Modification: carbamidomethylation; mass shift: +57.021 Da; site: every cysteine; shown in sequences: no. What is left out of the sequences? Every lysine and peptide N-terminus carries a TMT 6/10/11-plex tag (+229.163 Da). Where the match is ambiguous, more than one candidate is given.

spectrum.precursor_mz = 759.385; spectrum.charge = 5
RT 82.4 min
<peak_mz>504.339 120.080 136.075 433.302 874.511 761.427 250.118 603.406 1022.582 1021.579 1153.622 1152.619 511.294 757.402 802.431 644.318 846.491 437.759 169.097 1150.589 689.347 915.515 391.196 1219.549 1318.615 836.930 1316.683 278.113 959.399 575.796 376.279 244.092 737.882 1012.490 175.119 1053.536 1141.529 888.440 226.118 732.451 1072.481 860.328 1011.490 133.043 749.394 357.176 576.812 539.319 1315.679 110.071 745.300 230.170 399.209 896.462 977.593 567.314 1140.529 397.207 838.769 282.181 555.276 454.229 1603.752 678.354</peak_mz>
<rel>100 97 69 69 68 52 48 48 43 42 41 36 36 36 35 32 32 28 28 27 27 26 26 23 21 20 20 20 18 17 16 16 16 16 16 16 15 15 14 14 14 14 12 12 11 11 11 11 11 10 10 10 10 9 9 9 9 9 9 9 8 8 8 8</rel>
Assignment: CLGELICTLNAANVPAGTEVVCAPPTAYIDFAR
Confidence: weak, 60%
What each peak is: 120.080: imm. F | 133.043: imm. C(cam) | 136.075: imm. Y | 175.119: y1 | 226.118: int. PAG | 230.170: intact tag | 555.276: int. PAGTEV | 575.796: y10++ | 689.347: b4 | 802.431: b5 | 915.515: b6 | 1053.536: y9 | 1150.589: y10
Looks chimeric with: TTSLELFMYLNEVAGK (3+), giving 761.427: b5 | 846.491: y6 | 874.511: b6 | 1021.579: b7 | 1152.619: b8 | 1315.679: b9

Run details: The biological material was derived from Mus musculus. Cleavage enzyme: trypsin. For these measurements the instrument was Orbitrap Exploris 240 and fragmentation was done by HCD.